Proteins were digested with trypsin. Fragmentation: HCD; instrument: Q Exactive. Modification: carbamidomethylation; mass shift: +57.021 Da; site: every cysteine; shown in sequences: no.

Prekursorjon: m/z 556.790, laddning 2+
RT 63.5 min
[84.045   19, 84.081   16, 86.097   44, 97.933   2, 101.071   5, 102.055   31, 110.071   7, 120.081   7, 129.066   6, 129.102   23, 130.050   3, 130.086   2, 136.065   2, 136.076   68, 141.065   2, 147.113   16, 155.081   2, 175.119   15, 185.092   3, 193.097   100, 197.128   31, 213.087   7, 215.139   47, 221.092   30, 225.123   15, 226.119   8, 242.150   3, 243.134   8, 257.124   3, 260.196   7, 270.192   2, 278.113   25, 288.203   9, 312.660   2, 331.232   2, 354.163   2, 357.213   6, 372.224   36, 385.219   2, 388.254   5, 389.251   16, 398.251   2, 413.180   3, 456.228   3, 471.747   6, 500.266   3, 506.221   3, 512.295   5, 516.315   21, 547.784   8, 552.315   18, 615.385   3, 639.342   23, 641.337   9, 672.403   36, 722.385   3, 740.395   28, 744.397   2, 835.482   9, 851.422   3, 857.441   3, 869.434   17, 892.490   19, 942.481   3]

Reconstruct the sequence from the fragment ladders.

The precursor has m/z 556.790 and charge 2+, which gives a neutral mass of 1111.565 Da.

Beginning at water plus a proton (19.018), read the y ions from the C-terminus:
y1 147.113: +128.095 = K
y2 260.196: +113.083 = L/I
y3 331.232: +71.036 = A
y4 388.254: +57.022 = G
y(n) 516.315: +128.061 = a gap that fits Q, or A + G (order open)
y(n) 615.385: +99.070 = V
y(n) 672.403: +57.018 = G
y(n) 892.490: +220.087 = a gap that fits G + Y (order open)
Mass difference, last y ion to MH+: 220.08 = a gap that fits G + Y (order open)

b ladder from the N-terminus, baseline proton = 1.007:
b2 221.092: +220.085 = a gap that fits G + Y (order open)
b3 278.113: +57.021 = G

The complement of y 672.403 lies 163.06 from b 278.113: Y

That gives [gap 220.085]GYGV[gap 128.061]GALK; these steps do not settle the rest. I and L are not distinguished.

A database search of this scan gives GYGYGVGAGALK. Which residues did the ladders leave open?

220.085: GY, 220.085 by calculation
128.061: GA, 128.059 by calculation
Peptide mass: 1111.566 Da (calculated).

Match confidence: near certain
Fragment matches: 147.113 y1+, 260.196 y2+, 331.232 y3+, 388.254 y4+, 516.315 y6+, 615.385 y7+, 672.403 y8+, 892.490 y10+, 221.092 b2+, 278.113 b3+, 129.102 y1-H2O+, 130.086 y1-NH3+, 193.097 a2+, 547.784 prec-H2O++, 101.071 GA-CO internal, 129.066 GA internal, 242.150 GAL internal, 257.124 GAGA internal, 84.081 Imm-K-NH3, 86.097 Imm-L/I, 136.076 Imm-Y